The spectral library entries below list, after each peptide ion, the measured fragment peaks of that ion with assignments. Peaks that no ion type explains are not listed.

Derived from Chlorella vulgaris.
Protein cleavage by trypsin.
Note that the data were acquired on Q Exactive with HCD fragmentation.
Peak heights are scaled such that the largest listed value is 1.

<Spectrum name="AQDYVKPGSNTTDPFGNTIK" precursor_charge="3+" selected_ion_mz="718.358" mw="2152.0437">
<mass_to_charge>120.081 129.102 130.086 136.076 147.113 172.108 183.076 200.103 260.197 298.102 315.130 356.155 361.243 378.166 388.718 416.190 450.198 478.191 517.242 532.310 577.261 679.379 724.856 725.355 758.414 776.429 780.388 788.900 891.459 919.967 920.469 977.479 977.977 992.500 1093.544 1430.674 1448.702</mass_to_charge>
<intensity>0.06 1.00 0.11 0.21 0.20 0.05 0.47 0.60 0.07 0.11 0.35 0.04 0.07 0.11 0.20 0.05 0.07 0.05 0.04 0.14 0.04 0.11 0.12 0.17 0.05 0.91 0.06 0.15 0.21 0.04 0.06 0.11 0.15 0.11 0.05 0.04 0.28</intensity>
<label>"immonium F" "y1-H2O+" "y1-NH3+" "immonium Y" "y1+" "a2+" "b2-NH3+" "b2+" "y2+" "b3-NH3+" "b3+" "int PGSN" "y3+" "int DYV" "y7++" "int PFGN" "a4+" "b4+" "int PFGNT" "y5+" "b5+" "y6+" "y14++" "y14++ iso1" "y7-H2O+" "y7+" "y15-NH3++" "y15++" "y8+" "y17++" "y17++ iso1" "y18++" "y18++ iso1" "y9+" "y10+" "y14-H2O+" "y14+"</label>
</Spectrum>
Probability: 0.99